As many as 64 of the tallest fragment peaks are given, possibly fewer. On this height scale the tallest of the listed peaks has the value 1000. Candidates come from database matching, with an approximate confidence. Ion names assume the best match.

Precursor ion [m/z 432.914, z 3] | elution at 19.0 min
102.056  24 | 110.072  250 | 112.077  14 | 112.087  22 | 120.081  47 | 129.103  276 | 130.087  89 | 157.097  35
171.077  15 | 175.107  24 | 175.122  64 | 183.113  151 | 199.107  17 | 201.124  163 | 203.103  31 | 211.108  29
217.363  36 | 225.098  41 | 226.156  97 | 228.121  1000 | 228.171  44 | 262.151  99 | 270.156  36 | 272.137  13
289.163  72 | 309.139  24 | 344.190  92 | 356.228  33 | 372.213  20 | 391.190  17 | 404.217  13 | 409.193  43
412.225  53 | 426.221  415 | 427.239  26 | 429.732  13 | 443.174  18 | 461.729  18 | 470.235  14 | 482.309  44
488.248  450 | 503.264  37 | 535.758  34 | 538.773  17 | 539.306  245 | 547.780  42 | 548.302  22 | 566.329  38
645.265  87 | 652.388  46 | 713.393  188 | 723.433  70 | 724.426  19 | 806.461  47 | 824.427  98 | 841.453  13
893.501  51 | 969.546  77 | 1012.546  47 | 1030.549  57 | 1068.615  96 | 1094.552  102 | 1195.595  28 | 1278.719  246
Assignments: 175.122 = y_1, 262.151 = y_2, 391.190 = y_3, 488.248 = y_4, 713.393 = y_6, 841.453 = y_7, 969.546 = y_8, 1068.615 = y_9, 470.235 = y_4-H2O, 824.427 = y_7-NH3, 412.225 = y_7-H2O++, 211.108 = b_2-H2O, 566.329 = b_5-H2O, 102.056 = a_1, 201.124 = a_2, 427.239 = precursor-NH3+++, 356.228 = internal VKQ, 482.309 = internal KQPK, 112.087 = immonium R-NH3
Possible peptides: {"EVVKQPKPESR": 0.99}
Modified residues: none
Formula: C56H97N17O18
Explained intensity: 27%
Protein's organism: Homo sapiens
Precursor neutral mass: 1295.720 Da
Order not fixed by the main ion series: E1-V2, P6-K7
Probably mixed in: TTHSM[Oxidation]ALIHNR [z=3] - 203.103 = b_2, 289.163 = y_2, 426.221 = y_3, 539.306 = y_4, 645.265 = b_6, 652.388 = y_5, 1094.552 = y_9, 1195.595 = y_10

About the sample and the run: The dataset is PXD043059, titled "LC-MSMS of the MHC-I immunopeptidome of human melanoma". Taxonomy: Homo sapiens. The sample: extract: MHC class I immunoprecipitated peptides. Which protease was used? None; the peptides were measured undigested. Mass spectrometer used: orbitrap.